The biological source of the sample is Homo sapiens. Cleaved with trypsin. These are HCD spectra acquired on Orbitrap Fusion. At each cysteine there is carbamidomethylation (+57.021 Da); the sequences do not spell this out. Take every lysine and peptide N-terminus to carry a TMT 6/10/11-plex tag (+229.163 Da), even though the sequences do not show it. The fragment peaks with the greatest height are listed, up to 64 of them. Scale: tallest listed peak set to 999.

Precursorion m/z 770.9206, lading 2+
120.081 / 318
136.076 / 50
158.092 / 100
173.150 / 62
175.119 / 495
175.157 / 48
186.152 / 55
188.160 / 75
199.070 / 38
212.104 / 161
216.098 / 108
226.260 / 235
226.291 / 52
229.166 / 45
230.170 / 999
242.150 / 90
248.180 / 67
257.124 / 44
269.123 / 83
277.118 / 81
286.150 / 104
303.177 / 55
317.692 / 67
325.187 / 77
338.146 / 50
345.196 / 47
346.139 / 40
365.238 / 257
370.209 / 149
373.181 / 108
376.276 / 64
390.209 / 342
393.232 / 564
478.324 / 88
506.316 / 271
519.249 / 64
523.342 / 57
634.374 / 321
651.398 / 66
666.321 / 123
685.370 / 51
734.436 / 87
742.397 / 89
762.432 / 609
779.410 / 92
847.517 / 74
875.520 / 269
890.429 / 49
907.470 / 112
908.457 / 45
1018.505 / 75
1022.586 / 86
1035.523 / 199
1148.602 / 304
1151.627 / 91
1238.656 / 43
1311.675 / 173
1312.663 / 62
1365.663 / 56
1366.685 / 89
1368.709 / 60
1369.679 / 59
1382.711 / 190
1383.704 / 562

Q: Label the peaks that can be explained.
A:
120.081: imm(F)
136.076: imm(Y)
158.092: y1-NH3+
175.119: y1+
216.098: internal SQ
230.170: tag ion
242.150: internal LQ
257.124: internal QQ
277.118: internal FE
286.150: y2-NH3+
303.177: y2+
365.238: a1+
370.209: internal LQQ
373.181: y3-NH3+
390.209: y3+
393.232: b1+
478.324: a2+
506.316: b2+
519.249: y4+
634.374: b3+
666.321: y5+
734.436: a4+
762.432: b4+
779.410: y6+
847.517: a5+
875.520: b5+
890.429: y7-NH3+
1022.586: b6+
1035.523: y8+
1148.602: y9+
1151.627: b7+
1238.656: b8+

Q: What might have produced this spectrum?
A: YLQQIFESQR (prob. 0.99)

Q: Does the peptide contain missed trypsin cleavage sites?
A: Zero missed sites.

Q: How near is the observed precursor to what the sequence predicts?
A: The error is +1.2 ppm, given a calculated m/z of 770.9197.

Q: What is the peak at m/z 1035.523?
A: For m/z 1035.523, the assignment is y8+: the last 8 residues (QQIFESQR), charge 1+.